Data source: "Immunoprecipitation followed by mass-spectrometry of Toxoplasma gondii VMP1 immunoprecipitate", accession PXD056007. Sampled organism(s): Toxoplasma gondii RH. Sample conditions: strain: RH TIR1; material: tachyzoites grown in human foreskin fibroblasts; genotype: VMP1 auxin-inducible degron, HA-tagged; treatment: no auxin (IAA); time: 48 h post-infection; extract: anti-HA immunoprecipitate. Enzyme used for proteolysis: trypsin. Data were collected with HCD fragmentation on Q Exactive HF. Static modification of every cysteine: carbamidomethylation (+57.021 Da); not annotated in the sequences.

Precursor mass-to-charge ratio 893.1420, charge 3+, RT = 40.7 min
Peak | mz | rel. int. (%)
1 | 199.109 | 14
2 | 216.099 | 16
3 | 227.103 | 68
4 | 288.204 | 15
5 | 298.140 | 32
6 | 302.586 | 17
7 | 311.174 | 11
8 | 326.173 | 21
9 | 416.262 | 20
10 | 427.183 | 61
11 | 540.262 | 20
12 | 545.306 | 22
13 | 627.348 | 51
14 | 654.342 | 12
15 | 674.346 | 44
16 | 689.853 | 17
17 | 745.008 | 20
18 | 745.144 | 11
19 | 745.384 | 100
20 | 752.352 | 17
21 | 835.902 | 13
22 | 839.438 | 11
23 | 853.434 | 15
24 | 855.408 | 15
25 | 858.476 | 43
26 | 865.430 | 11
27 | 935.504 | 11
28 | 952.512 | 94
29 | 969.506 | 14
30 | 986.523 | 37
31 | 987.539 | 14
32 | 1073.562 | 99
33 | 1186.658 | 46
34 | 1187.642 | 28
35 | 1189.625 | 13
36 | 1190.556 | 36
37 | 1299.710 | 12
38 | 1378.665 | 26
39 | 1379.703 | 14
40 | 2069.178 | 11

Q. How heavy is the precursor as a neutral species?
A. 2676.404 Da, obtained as 3 × (m/z − 1.00728).

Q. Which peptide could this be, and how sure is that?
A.
1) KQQELPEVPEAELLSQLAEEQLR	secure, 99%

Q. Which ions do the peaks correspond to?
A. y2 288.204 | y3 416.262 | y4 545.306 | y5 674.346 | y6 745.384 | y7 858.476 | y8 986.523 | y9 1073.562 | y10 1186.658 | y11 1299.710 | b5 627.348 | b7 853.434 | b8 952.512 | b12 1378.665 | b12^2 689.853 | y8-NH3 969.506 | PE-CO internal 199.109 | SQ internal 216.099 | PE internal 227.103 | PEA internal 298.140 | PEV internal 326.173 | PEAE internal 427.183

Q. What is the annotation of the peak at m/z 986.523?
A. m/z 986.523, ion y8, the last 8 residues (QLAEEQLR), charge 1+.

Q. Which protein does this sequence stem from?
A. Rhoptry kinase family protein ROP11 (Incomplete catalytic triad) (BN1205_068600, B9Q8A9), residues 243 to 265.

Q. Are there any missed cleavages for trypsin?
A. 1, located after K1.

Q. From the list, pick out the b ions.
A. b5, b7, b8 and b12.